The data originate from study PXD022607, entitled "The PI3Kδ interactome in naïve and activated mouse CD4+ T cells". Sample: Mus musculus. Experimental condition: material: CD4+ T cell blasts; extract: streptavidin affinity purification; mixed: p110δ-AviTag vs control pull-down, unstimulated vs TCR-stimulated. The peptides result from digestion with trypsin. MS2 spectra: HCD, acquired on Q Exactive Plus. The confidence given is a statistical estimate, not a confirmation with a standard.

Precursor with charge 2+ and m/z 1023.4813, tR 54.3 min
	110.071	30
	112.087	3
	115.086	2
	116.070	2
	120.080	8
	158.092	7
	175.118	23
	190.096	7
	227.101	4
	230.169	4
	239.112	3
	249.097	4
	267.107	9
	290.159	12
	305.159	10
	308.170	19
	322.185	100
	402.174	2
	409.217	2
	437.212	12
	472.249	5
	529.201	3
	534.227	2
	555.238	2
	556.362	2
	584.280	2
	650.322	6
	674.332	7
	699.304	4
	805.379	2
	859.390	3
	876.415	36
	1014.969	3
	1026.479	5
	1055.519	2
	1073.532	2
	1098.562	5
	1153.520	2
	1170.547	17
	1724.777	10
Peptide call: GLHEFDSLRDPEVNDFR
Chance of being right: 99%
Modified residues: none
Elemental formula: C89H132N26O30
Calculated mass: 2044.9603 Da
Mass error: -6.0 ppm
Intensity explained: 92%
Bonds covered: 10 of 16
Precursor neutral mass: 2044.948 Da
Order not shown by the fragments: G1-H3, S7-R9, P11-E12, V13-N14
Identified fragments: 110.071 [imm H], 112.087 [imm R-NH3], 120.080 [imm F], 158.092 [y1-NH3+], 175.118 [y1+], 227.101 [internal PE], 239.112 [internal HE-CO], 249.097 [internal HE-H2O], 267.107 [internal HE], 290.159 [b3-H2O+], 305.159 [y2-NH3+], 308.170 [b3+], 322.185 [y2+], 409.217 [a4+], 437.212 [b4+], 472.249 [internal DSLR], 529.201 [internal HEFD], 534.227 [y4-NH3+], 555.238 [internal PEVND], 584.280 [b5+], 650.322 [y5+], 674.332 [y11++], 699.304 [b6+], 805.379 [b14++], 859.390 [y7-NH3+], 876.415 [y7+], 1014.969 [prec-NH3++], 1055.519 [b9+], 1153.520 [b10-NH3+], 1170.547 [b10+], 1724.777 [b15+]